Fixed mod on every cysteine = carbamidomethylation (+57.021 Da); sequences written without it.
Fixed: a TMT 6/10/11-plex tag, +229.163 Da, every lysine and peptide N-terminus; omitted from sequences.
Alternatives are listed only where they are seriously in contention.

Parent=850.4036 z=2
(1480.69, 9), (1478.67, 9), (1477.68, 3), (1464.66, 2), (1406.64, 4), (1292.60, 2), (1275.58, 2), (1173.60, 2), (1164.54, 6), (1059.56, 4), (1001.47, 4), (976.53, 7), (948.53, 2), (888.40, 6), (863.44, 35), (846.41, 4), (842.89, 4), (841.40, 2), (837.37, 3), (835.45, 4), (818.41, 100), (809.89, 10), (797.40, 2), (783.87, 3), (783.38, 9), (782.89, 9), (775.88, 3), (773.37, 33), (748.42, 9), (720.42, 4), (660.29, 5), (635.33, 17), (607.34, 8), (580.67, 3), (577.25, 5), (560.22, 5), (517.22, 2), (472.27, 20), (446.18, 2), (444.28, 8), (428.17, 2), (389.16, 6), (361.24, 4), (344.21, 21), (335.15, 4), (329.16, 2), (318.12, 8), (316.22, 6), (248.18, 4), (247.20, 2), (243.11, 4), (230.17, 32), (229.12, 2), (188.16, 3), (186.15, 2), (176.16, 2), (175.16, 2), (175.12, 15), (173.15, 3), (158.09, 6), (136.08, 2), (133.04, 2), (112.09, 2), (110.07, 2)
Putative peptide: NQYIDLM(+15.99)NQCR - 99%
Calculated mass: 1698.8021 Da
Error: -5.5 ppm
Share of listed intensity explained: 78%
Interpreted peaks:
(1480.69, 9) ?, (1478.67, 9) ?, (1477.68, 3) ?, (1464.66, 2) ?, (1406.64, 4) ?, (1292.60, 2) y10-CH4SO, (1275.58, 2) ?, (1173.60, 2) b8-CH4SO, (1164.54, 6) y9-CH4SO, (1059.56, 4) b7-CH4SO, (1001.47, 4) y8-CH4SO, (976.53, 7) b6, (948.53, 2) a6, (888.40, 6) y7-CH4SO, (863.44, 35) b5, (846.41, 4) b5-NH3, (842.89, 4) ?, (841.40, 2) p-H2O²⁺, (837.37, 3) y6, (835.45, 4) a5, (818.41, 100) p-CH4SO²⁺, (809.89, 10) ?, (797.40, 2) ?, (783.87, 3) ?, (783.38, 9) ?, (782.89, 9) ?, (775.88, 3) ?, (773.37, 33) y6-CH4SO, (748.42, 9) b4, (720.42, 4) a4, (660.29, 5) y5-CH4SO, (635.33, 17) b3, (607.34, 8) a3, (580.67, 3) ?, (577.25, 5) y4, (560.22, 5) y4-NH3, (517.22, 2) ?, (472.27, 20) b2, (446.18, 2) y3-NH3, (444.28, 8) a2, (428.17, 2) ?, (389.16, 6) ?, (361.24, 4) ?, (344.21, 21) b1, (335.15, 4) y2, (329.16, 2) ?, (318.12, 8) y2-NH3, (316.22, 6) a1, (248.18, 4) ?, (247.20, 2) ?, (243.11, 4) ?, (230.17, 32) cleaved tag, (229.12, 2) ?, (188.16, 3) ?, (186.15, 2) ?, (176.16, 2) ?, (175.16, 2) ?, (175.12, 15) y1, (173.15, 3) ?, (158.09, 6) y1-NH3, (136.08, 2) imm Y, (133.04, 2) imm C(cam), (112.09, 2) imm R-NH3, (110.07, 2) ?

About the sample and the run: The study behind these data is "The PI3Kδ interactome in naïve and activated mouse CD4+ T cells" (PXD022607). Taxonomy: Mus musculus. Experimental condition: material: CD4+ T cell blasts; extract: streptavidin affinity purification; mixed: p110δ-AviTag vs control pull-down, unstimulated vs TCR-stimulated. Protein cleavage by trypsin. Spectra from Q Exactive Plus, fragmentation method HCD.